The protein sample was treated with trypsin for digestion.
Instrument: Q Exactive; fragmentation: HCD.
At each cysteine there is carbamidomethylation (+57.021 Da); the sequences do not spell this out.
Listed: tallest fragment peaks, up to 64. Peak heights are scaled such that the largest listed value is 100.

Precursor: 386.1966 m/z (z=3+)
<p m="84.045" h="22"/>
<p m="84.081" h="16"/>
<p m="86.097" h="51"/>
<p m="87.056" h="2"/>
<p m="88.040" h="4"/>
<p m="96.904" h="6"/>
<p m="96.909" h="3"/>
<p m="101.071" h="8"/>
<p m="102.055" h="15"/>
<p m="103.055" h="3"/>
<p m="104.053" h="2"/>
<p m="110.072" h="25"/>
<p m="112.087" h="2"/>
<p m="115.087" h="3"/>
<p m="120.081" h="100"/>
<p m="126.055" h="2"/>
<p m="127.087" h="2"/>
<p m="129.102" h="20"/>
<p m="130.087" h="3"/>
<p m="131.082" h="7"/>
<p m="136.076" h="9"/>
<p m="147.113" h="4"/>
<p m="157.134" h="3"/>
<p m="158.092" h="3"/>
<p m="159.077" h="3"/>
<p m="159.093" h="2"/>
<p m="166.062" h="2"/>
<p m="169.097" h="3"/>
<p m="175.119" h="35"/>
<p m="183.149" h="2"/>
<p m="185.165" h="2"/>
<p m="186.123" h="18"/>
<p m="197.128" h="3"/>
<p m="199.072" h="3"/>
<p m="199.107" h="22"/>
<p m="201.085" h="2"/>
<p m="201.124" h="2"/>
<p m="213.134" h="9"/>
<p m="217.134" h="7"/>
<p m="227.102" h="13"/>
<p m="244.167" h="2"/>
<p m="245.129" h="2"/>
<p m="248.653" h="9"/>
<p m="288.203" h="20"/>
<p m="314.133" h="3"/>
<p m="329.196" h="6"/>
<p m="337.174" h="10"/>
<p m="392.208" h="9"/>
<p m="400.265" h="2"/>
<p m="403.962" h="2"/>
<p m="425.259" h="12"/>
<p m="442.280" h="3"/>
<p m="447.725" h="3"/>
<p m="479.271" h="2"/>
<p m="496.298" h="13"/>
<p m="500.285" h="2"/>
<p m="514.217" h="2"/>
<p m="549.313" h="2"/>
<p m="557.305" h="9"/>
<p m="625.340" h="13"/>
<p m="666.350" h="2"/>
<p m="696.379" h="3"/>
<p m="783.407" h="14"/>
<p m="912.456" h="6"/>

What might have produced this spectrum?
FPESAEAHIR, 99%

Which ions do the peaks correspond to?
y1 = 175.119, y2 = 288.203, y3 = 425.259, y3^2 = 213.134, y4 = 496.298, y4^2 = 248.653, y5 = 625.340, y6 = 696.379, y7 = 783.407, y7^2 = 392.208, y8 = 912.456, y9^3 = 337.174, b2 = 245.129, y1-NH3 = 158.092, y4-NH3 = 479.271, y8-H2O^2 = 447.725, a2 = 217.134, SA-CO internal = 131.082, SA internal = 159.077, PE-CO internal = 199.107, AE internal = 201.085, PE internal = 227.102, PES internal = 314.133, PESAE internal = 514.217, imm E-H2O = 84.045, imm L/I = 86.097, imm E = 102.055, imm H = 110.072, imm R-NH3 = 112.087, imm F = 120.081